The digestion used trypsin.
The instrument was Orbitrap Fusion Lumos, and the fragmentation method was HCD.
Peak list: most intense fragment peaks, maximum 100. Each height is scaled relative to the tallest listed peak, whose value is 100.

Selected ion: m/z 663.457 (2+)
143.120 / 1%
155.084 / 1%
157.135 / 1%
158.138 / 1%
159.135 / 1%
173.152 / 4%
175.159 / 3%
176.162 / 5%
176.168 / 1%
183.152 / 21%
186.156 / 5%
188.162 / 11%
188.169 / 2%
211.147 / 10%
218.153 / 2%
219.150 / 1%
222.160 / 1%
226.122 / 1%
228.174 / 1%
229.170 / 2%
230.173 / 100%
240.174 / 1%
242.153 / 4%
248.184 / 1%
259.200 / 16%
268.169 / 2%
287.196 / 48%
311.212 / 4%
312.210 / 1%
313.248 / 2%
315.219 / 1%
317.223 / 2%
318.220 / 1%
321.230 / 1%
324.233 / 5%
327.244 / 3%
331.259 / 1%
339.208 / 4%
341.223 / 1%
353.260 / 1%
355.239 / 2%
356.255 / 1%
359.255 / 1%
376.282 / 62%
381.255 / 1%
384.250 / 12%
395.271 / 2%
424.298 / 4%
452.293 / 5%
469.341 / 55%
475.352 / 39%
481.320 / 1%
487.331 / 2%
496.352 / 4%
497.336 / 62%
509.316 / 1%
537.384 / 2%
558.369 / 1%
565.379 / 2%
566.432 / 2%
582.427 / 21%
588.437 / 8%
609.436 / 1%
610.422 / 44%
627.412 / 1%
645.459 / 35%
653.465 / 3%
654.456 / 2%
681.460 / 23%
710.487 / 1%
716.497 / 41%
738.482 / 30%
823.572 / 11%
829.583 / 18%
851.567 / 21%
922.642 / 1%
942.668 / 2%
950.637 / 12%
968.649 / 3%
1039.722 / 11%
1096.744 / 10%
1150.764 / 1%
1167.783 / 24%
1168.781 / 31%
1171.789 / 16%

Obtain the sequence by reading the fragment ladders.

The uncharged mass of the precursor at m/z 663.457 (2+) is 1324.899 Da.

y ions in order from the C-terminus, measured from water plus a proton (19.018):
y1 376.282: +357.264 = K(+229.16)
y2 475.352: +99.070 = V
y3 588.437: +113.085 = L/I
y4 645.459: +57.022 = G
y5 716.497: +71.038 = A
y6 829.583: +113.086 = L/I
y7 942.668: +113.085 = L/I
y8 1039.722: +97.054 = P
From the last y ion up to MH+: 286.18 = G with the terminal +229.16

Take a proton (1.007) as the start and read the b series from the N-terminus:
b1 287.196: +286.189 = G with the terminal +229.16
b2 384.250: +97.054 = P
b3 497.336: +113.086 = L/I
b4 610.422: +113.086 = L/I
b5 681.460: +71.038 = A
b6 738.482: +57.022 = G
b7 851.567: +113.085 = L/I
b8 950.637: +99.070 = V
From the last b ion up to MH+ less water: 357.26 = K(+229.16)

Matched to [TMT6plex]-GPIIAGIVK[TMT6plex], 1324.885 Da calc. The steps do not tell L from I, so the letters chosen there are not shown by the ladders.

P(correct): 99%
Fragment assignments:
mz,ion
183.15,internal PI-CO
211.15,internal PI
230.17,intact tag
242.15,internal IAG
259.20,a_1
287.20,b_1
324.23,internal PII
341.22,internal AGIV
355.24,internal IIAG
356.26,a_2
359.26,y_1-NH3
376.28,y_1
384.25,b_2
395.27,internal PIIA
452.29,internal PIIAG
469.34,a_3
475.35,y_2
497.34,b_3
565.38,internal PIIAGI
582.43,a_4
588.44,y_3
610.42,b_4
645.46,y_4
653.47,a_5
654.46,precursor-H2O^2+
681.46,b_5
710.49,a_6
716.50,y_5
738.48,b_6
823.57,a_7
829.58,y_6
851.57,b_7
922.64,a_8
942.67,y_7
950.64,b_8
1039.72,y_8